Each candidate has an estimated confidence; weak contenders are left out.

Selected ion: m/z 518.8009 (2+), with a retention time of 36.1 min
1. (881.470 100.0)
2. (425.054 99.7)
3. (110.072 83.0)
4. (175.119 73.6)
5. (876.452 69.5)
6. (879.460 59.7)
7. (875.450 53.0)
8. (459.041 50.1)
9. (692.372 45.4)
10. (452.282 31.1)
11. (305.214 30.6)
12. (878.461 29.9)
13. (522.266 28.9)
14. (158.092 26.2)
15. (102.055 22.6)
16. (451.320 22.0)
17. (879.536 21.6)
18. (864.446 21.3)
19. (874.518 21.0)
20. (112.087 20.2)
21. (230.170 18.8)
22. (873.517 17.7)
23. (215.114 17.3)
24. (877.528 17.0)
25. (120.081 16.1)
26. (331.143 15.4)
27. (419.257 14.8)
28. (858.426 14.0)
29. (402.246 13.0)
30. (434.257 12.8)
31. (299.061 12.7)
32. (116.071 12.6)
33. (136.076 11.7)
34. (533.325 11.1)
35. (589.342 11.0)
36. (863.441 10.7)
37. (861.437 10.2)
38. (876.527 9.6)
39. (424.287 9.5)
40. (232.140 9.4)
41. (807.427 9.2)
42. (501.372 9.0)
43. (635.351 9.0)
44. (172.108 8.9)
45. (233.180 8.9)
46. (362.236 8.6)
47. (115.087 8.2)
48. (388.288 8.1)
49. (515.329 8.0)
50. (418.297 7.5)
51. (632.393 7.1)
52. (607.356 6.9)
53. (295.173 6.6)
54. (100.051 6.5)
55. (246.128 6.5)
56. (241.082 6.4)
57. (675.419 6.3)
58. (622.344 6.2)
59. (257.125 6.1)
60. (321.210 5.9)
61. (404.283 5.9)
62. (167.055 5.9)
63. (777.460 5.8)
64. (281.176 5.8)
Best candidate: (tmtpro)-GC(cam)LGIGR
Certainty: 90%
Formula: C37[13C]7H78N12[15N]2O12S | Monoisotopic mass: 1035.5820 Da | Error: +5.1 ppm | Measured neutral mass: 1035.587 Da
Marked peaks: 175.119 [y1], 692.372 [b4], 305.214 [whole tag], 522.266 [b2], 158.092 [y1-NH3], 112.087 [immonium R-NH3], 215.114 [y2-NH3], 402.246 [y4], 232.140 [y2], 635.351 [b3], 362.236 [b1], 515.329 [y5], 607.356 [a3]

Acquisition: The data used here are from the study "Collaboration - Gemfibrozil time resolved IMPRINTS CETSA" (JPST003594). The sample was taken from Homo sapiens. Sample details: strain: PC3; fraction: 12. Digestion of the proteins employed trypsin. Mass spectrometer Q Exactive, fragmentation HCD.